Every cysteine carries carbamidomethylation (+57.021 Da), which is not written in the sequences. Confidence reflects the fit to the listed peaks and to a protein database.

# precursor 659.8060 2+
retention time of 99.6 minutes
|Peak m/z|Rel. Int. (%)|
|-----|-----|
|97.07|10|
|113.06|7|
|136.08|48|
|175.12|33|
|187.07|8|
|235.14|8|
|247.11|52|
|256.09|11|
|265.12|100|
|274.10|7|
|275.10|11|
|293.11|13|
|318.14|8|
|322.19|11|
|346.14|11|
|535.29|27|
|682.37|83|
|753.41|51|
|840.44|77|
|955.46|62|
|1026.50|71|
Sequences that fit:
- EYADSAFNVFR (0.99)
Mods: none; Calculated mass: 1317.5990 Da; Protein: Flagellar radial spoke protein 1 (RSP1, Q27YU0); Protein positions: 456-466; Protein's organism: Chlamydomonas reinhardtii; Neutral mass: 1317.597 Da
Assigned peaks:
136.08: Imm-Y
175.12: y1
187.07: int(AD)
256.09: int(ADS-H2O)
265.12: a2
274.10: int(ADS)
275.10: b2-H2O
293.11: b2
322.19: y2
346.14: b3-H2O
535.29: y4
682.37: y5
753.41: y6
840.44: y7
955.46: y8
1026.50: y9

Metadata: Sample species: Chlamydomonas reinhardtii. Sample conditions: material: soluble secretome of mating gametes; extract: SDS-PAGE gel slice, tryptic digest. enzyme=trypsin. Instrument used: Orbitrap Fusion.